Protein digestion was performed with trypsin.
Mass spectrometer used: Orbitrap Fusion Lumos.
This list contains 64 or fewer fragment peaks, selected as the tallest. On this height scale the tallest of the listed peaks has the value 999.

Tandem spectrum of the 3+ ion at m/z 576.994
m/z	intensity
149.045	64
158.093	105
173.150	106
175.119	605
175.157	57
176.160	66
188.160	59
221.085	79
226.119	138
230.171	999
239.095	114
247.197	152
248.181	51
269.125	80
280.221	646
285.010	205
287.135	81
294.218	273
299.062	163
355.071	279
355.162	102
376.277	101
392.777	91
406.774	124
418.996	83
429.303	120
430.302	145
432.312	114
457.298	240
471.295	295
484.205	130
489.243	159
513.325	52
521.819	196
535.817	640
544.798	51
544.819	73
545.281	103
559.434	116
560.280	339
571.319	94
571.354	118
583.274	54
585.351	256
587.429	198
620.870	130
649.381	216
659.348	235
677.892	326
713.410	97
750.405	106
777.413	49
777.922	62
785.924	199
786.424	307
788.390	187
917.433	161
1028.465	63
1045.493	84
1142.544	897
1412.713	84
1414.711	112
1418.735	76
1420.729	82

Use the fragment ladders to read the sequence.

The 3+ precursor at m/z 576.994 corresponds to a neutral mass of 1727.960 Da.

y ions in order from the C-terminus, measured from water plus a proton (19.018):
y1 175.119: +156.101 = R
y ion 489.243: +314.124 = tentatively Q + W, order unknown
y ion 560.280: +71.037 = A
y ion 659.348: +99.068 = V
y ion 788.390: +129.042 = E
y ion 917.433: +129.043 = E
y ion 1045.493: +128.060 = Q
y ion 1142.544: +97.051 = P
Remaining mass between the last y ion and MH+: 586.42 = K(+229.16) with the terminal +229.16

These singly charged ions give only part of the sequence: [TMT6plex]-K[TMT6plex]PQEEVA[314.124 Da]R.

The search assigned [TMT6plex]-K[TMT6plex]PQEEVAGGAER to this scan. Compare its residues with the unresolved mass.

314.124: GGAE, 314.123 by calculation
Whole peptide: calculated 1727.957 Da, measured 1727.960.

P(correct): 99%
Labelled peaks: 158.093 (y1-NH3), 175.119 (y1), 226.119 (internal-PQ), 230.171 (intact tag), 287.135 (y2-NH3), 294.218 (b1++), 355.162 (internal-PQE), 406.774 (b3++), 471.295 (b4++), 484.205 (internal-PQEE), 489.243 (y5), 535.817 (b5++), 559.434 (a1), 560.280 (y6), 571.319 (precursor-NH3+++), 583.274 (internal-PQEEV), 585.351 (b6++), 587.429 (b1), 620.870 (b7++), 649.381 (b8++), 659.348 (y7), 677.892 (b9++), 713.410 (b10++), 788.390 (y8), 917.433 (y9), 1028.465 (y10-NH3), 1045.493 (y10), 1142.544 (y11)